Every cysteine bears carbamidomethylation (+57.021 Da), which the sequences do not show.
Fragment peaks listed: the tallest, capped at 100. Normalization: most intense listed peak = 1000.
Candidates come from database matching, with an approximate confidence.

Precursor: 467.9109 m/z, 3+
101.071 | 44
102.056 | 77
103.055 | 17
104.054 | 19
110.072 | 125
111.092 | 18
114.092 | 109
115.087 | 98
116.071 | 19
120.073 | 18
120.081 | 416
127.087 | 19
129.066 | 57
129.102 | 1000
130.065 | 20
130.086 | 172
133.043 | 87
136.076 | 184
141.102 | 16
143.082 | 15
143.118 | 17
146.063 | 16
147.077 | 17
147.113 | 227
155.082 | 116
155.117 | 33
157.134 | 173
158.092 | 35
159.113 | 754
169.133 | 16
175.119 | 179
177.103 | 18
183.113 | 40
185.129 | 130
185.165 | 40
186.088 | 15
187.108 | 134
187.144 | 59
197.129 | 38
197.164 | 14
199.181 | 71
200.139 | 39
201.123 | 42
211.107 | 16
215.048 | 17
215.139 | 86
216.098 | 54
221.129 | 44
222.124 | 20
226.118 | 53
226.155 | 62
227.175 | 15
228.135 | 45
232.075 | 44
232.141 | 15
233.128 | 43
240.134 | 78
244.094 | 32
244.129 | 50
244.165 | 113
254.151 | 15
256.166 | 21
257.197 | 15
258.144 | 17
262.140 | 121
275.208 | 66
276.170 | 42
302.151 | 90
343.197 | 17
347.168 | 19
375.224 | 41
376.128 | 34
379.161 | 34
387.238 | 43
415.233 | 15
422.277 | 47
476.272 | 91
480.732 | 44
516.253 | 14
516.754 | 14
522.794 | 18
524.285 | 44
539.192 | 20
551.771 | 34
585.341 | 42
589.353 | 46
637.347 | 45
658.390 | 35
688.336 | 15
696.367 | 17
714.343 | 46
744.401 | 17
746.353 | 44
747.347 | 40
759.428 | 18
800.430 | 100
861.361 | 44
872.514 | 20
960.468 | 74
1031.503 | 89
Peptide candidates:
#1 SVLAACSQYFKK | 0.99
Modifications: only the fixed ones
Bond coverage: 9 of 11
Protein match: Zinc finger and BTB domain-containing protein 7A (ZBTB7A, O95365)
Protein's organism: Homo sapiens
Stretches of unproven order: S1-V2, S7-Q8
Peak labels: y1-18 = 129.102, a2 = 159.113, imm F = 120.081, y1 = 147.113, imm Y = 136.076, y1-17 = 130.086, b2 = 187.108, y6 = 800.430, y8 = 1031.503, imm C(cam) = 133.043, y7 = 960.468, y2 = 275.208, y3 = 422.277, y7^2+ = 480.732, imm Q = 101.071, y4 = 585.341, y9^2+ = 551.771, internal-CSQ = 376.128, internal-SQY = 379.161, internal-LAA = 256.166, internal-CSQY = 539.192, y5-17 = 696.367, y2-18 = 257.197, y8^2+ 13C = 516.754, y8^2+ = 516.253

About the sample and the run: Source organism: Homo sapiens. Conditions of this sample: material: fibroblast cells; treatment: interleukin 1-beta; extract: nuclear protein fraction; method: data-dependent LC-MS/MS, Q Exactive, label-free. The digest was prepared with trypsin. Fragmentation type: HCD.